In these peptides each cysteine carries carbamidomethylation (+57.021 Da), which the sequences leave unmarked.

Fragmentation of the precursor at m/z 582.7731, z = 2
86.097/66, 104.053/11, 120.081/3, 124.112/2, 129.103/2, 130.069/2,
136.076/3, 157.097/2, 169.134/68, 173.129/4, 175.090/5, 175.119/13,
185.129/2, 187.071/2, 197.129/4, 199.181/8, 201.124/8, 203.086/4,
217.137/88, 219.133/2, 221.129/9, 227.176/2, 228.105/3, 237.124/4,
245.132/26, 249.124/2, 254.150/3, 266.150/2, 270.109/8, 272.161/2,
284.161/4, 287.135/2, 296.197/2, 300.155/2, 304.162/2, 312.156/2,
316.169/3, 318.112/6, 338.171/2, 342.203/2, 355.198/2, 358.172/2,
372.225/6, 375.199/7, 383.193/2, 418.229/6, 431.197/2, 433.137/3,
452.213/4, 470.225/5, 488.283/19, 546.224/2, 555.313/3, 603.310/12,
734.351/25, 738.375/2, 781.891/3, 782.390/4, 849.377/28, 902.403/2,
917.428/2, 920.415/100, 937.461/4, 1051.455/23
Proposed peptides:
- IMADMDIAER, confident
Modifications: none; Monoisotopic mass: 1163.5315 Da; Error: +0.1 ppm; Explained intensity: 69%; Cleavages seen: 9 of 9; Protein match: General secretion pathway protein E (gspE, Q55155); Organism: Synechocystis sp.; Neutral mass: 1163.532 Da
Interpreted peaks: 920.42 is y8, 217.14 is a2, 86.10 is imm L/I, 849.38 is y7, 245.13 is b2, 734.35 is y6, 1051.46 is y9, 488.28 is y4, 175.12 is y1, 603.31 is y5, 104.05 is imm M, 375.20 is y3, 318.11 is internal-MAD, 175.09 is internal-MA-CO, 203.09 is internal-MA, 316.17 is b3, 433.14 is internal-ADMD, 304.16 is y2, 431.20 is b4, 185.13 is internal-IA, 358.17 is y3-NH3, 300.16 is internal-DIA, 187.07 is internal-AD, 902.40 is y8-H2O, 287.14 is y2-NH3

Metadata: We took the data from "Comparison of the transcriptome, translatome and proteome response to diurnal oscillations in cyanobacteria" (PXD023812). The sample was obtained from Synechocystis sp. PCC 6803 substr. GT-I. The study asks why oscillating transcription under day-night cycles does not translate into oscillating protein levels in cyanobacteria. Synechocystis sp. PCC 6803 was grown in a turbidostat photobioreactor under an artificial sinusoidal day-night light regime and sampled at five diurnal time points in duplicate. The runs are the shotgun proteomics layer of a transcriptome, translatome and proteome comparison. Sample conditions: strain: PCC 6803 substrain GT-I; material: cells; medium: BG-11; setting: turbidostat photobioreactor, artificial day-night light regime, 7% CO2. The protease used was trypsin. The fragmentation method was HCD, and the measurements were made on Q Exactive HF.